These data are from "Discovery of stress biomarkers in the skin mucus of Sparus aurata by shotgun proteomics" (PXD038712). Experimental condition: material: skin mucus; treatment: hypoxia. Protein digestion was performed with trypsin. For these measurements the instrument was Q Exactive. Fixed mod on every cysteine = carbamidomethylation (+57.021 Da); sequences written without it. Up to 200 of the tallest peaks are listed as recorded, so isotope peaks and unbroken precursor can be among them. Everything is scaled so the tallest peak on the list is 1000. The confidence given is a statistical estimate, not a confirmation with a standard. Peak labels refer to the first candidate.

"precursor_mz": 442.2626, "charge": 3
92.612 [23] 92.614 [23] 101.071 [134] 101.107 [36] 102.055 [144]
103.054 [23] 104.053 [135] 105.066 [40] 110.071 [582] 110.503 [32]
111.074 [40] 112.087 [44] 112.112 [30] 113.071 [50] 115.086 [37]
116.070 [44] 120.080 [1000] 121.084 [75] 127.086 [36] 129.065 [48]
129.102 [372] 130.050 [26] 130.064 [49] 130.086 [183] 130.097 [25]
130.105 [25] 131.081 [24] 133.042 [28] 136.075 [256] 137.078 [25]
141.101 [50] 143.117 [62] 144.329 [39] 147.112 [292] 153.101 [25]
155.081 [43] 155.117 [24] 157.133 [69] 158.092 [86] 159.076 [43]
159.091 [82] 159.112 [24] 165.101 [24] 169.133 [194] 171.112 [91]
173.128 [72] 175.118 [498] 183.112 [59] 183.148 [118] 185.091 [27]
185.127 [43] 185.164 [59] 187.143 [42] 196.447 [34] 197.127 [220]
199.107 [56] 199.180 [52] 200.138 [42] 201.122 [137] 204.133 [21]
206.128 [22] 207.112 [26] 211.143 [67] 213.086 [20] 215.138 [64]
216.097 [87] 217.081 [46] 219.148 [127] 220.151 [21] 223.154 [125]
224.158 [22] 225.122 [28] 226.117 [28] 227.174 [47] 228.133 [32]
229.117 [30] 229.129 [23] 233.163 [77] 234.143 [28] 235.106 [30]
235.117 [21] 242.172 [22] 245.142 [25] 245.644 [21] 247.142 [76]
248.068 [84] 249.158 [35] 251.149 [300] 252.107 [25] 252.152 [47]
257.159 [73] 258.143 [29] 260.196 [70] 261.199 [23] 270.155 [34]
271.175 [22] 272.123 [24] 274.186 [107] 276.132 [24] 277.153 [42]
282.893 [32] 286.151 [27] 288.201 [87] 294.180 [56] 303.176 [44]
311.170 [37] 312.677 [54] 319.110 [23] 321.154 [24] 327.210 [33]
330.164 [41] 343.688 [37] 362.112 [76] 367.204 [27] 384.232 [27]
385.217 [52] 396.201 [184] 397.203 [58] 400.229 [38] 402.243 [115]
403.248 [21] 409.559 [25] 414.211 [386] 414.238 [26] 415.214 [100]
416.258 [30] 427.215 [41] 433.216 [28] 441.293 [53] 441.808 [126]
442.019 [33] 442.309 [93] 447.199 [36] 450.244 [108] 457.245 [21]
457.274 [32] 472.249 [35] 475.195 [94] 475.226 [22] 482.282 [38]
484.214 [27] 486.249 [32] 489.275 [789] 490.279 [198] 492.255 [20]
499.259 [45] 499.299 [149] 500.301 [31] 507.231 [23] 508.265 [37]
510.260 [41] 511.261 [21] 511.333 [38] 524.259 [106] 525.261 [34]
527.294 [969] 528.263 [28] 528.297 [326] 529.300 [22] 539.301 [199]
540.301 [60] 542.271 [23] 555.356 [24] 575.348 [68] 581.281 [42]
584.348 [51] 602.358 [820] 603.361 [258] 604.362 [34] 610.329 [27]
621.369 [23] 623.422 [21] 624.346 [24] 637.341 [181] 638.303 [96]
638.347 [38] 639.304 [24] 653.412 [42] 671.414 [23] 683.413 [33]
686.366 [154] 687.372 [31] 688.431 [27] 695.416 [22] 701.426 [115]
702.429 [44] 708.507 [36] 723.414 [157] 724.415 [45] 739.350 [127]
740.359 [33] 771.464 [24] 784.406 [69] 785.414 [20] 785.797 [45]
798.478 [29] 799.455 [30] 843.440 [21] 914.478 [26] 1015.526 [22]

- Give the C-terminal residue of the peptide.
  Arginine, i.e. R.

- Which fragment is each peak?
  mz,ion
101.071,imm. Q
110.071,imm. H
111.074,imm. H 13C
112.087,imm. R-NH3
136.075,imm. Y
137.078,imm. Y 13C
158.092,y1-NH3
169.133,int PV-CO
173.128,int LS-CO
175.118,y1
183.112,int LS-H2O
183.148,int LP-CO
197.127,int PV
200.138,int QV-CO
201.122,int LS
211.143,int LP
216.097,int SQ
223.154,a2
224.158,a2 13C
228.133,int QV
245.142,y4²⁺
249.158,int LY-CO
251.149,b2
252.152,b2 13C
257.159,y2-NH3
274.186,y2
277.153,int LY
312.677,b5²⁺
384.232,y3-H2O
385.217,y3-NH3
396.201,b3-H2O
397.203,b3-H2O 13C
402.243,y3
403.248,y3 13C
414.211,b3
415.214,b3 13C
472.249,y4-NH3
489.275,y4
490.279,y4 13C
499.299,a4
500.301,a4 13C
527.294,b4
528.297,b4 13C
529.300,b4 13C2
584.348,y5-H2O
602.358,y5
603.361,y5 13C
604.362,y5 13C2
624.346,b5
683.413,y6-H2O
695.416,a6
701.426,y6
702.429,y6 13C
723.414,b6
724.415,b6 13C
798.478,y7

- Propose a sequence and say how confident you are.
  HLYLPVLSQVR
Estimated confidence: confident
Alternative assignments: n/a

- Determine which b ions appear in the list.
  b2, b3, b4, b5 and b6.

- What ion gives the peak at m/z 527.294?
  The ion observed at m/z 527.294 is b4. It represents the first 4 residues (HLYL), charge 1+.

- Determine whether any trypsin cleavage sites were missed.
  Zero.